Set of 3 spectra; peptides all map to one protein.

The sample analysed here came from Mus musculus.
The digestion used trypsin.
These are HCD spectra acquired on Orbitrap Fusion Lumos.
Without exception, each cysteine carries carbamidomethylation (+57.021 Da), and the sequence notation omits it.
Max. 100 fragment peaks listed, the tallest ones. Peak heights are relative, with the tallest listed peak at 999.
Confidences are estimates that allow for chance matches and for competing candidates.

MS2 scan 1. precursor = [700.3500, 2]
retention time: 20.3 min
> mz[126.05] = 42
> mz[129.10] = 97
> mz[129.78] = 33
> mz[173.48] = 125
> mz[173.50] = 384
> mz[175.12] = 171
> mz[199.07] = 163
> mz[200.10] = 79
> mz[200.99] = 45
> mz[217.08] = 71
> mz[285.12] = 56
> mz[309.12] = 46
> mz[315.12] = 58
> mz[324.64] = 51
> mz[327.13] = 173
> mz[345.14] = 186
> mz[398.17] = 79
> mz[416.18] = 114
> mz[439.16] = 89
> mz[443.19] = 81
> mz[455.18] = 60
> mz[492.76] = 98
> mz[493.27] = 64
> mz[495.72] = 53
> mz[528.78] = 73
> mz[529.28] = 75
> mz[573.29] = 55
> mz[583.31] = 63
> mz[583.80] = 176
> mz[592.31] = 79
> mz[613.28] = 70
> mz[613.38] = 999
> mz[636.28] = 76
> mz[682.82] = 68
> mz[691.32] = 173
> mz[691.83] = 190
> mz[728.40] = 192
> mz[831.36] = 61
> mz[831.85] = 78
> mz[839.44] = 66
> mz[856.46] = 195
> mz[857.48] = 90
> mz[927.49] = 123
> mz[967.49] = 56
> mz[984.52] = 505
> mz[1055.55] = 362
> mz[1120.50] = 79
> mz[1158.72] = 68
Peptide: DTQAGAQDPVNKR (confidence 99%)
Peak annotations: [(175.12, "y1"), (613.38, "y5"), (728.40, "y6"), (856.46, "y7"), (927.49, "y8"), (984.52, "y9"), (492.76, "y9 2+"), (1055.55, "y10"), (592.31, "y11 2+"), (217.08, "b2"), (345.14, "b3"), (416.18, "b4"), (839.44, "y7-NH3"), (967.49, "y9-NH3"), (583.31, "y11-H2O 2+"), (583.80, "y11-NH3 2+"), (199.07, "b2-H2O"), (327.13, "b3-H2O"), (398.17, "b4-H2O"), (455.18, "b5-H2O"), (691.83, "prec-NH3 2+"), (200.10, "internal QA")]

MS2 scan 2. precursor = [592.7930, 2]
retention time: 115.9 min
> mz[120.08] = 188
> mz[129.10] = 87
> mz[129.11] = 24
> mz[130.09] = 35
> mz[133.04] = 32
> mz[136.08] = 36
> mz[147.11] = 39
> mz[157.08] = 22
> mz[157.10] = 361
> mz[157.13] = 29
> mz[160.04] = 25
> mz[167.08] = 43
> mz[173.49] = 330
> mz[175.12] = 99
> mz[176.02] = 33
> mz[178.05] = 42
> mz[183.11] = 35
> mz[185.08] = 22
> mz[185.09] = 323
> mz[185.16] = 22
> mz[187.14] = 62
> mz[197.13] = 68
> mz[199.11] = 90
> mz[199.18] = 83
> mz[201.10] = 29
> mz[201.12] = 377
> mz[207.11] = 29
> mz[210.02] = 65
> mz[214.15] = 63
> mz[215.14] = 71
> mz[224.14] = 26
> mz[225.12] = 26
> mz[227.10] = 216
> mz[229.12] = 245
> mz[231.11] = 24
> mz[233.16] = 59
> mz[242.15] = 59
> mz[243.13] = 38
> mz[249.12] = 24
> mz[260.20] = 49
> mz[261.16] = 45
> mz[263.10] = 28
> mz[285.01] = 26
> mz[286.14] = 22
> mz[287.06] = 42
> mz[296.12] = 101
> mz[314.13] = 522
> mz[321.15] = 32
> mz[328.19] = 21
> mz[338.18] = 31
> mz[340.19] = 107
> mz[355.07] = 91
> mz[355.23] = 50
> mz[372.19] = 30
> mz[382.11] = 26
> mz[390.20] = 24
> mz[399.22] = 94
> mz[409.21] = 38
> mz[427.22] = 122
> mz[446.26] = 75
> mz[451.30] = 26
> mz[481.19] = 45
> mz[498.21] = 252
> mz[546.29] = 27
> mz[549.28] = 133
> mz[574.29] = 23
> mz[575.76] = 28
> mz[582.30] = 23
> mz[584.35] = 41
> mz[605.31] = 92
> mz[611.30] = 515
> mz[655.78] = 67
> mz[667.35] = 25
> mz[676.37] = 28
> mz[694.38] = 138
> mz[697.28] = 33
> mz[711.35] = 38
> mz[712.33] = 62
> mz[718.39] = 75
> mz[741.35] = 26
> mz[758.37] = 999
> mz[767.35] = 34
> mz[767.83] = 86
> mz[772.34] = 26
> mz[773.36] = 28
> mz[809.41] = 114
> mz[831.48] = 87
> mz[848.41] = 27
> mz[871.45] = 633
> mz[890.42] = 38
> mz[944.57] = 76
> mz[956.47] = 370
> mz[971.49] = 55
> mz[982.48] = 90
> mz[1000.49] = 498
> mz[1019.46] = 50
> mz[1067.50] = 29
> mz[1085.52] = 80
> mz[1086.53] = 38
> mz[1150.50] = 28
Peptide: SPELFLCYR (confidence 99%)
Peak annotations: [(175.12, "y1"), (338.18, "y2"), (498.21, "y3"), (611.30, "y4"), (758.37, "y5"), (871.45, "y6"), (1000.49, "y7"), (549.28, "y8 2+"), (185.09, "b2"), (314.13, "b3"), (427.22, "b4"), (574.29, "b5"), (321.15, "y2-NH3"), (481.19, "y3-NH3"), (741.35, "y5-NH3"), (982.48, "y7-H2O"), (167.08, "b2-H2O"), (296.12, "b3-H2O"), (409.21, "b4-H2O"), (157.10, "a2"), (286.14, "a3"), (399.22, "a4"), (546.29, "a5"), (199.11, "internal PE-CO"), (215.14, "internal EL-CO"), (225.12, "internal EL-H2O"), (227.10, "internal PE"), (233.16, "internal LF-CO"), (243.13, "internal EL"), (261.16, "internal LF"), (340.19, "internal PEL"), (372.19, "internal ELF-H2O"), (390.20, "internal ELF"), (120.08, "immonium F"), (133.04, "immonium C(cam)"), (136.08, "immonium Y")]

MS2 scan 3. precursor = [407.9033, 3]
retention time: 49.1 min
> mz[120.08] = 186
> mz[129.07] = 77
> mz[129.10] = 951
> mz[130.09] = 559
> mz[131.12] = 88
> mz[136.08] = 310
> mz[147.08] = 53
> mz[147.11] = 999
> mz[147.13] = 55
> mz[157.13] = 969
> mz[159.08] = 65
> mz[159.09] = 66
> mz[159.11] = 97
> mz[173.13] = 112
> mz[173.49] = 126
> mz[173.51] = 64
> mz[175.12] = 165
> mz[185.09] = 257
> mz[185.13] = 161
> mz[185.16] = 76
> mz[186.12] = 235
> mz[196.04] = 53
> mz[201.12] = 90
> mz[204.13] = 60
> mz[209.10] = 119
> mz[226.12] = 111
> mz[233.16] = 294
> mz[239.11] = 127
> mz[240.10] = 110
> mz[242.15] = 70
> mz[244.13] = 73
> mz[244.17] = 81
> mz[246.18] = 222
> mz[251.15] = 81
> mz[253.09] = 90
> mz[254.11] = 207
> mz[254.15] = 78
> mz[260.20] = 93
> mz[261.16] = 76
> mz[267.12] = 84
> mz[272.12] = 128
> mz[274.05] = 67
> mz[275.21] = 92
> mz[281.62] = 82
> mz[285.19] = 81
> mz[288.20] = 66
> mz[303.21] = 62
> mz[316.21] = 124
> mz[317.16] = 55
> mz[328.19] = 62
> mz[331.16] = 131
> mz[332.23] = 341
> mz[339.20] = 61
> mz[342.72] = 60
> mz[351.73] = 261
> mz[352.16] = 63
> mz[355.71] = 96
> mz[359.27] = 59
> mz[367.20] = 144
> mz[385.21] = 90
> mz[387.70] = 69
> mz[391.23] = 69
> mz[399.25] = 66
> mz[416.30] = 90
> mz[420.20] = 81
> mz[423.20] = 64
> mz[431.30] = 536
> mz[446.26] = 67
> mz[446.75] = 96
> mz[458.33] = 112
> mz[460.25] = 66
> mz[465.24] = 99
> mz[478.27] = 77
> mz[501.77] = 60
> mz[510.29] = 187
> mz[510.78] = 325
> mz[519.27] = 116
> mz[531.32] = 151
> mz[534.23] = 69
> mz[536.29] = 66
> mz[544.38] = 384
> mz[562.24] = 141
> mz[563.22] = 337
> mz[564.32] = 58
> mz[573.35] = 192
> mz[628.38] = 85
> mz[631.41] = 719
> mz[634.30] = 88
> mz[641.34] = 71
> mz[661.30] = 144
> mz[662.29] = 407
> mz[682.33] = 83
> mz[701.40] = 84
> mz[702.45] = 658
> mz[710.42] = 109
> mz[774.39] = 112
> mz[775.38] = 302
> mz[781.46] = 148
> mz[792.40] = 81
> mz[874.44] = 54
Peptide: ALQQAHDVLVK (confidence 99%)
Peak annotations: [(147.11, "y1"), (246.18, "y2"), (359.27, "y3"), (458.33, "y4"), (710.42, "y6"), (355.71, "y6 2+"), (781.46, "y7"), (391.23, "y7 2+"), (185.13, "b2"), (129.10, "y1-H2O"), (130.09, "y1-NH3"), (446.26, "y8-H2O 2+"), (446.75, "y8-NH3 2+"), (510.29, "y9-H2O 2+"), (510.78, "y9-NH3 2+"), (157.13, "a2"), (285.19, "a3"), (328.19, "internal DVL"), (352.16, "internal HDV"), (423.20, "internal AHDV")]

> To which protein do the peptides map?
DENN domain-containing protein 4C (Dennd4c, A6H8H2).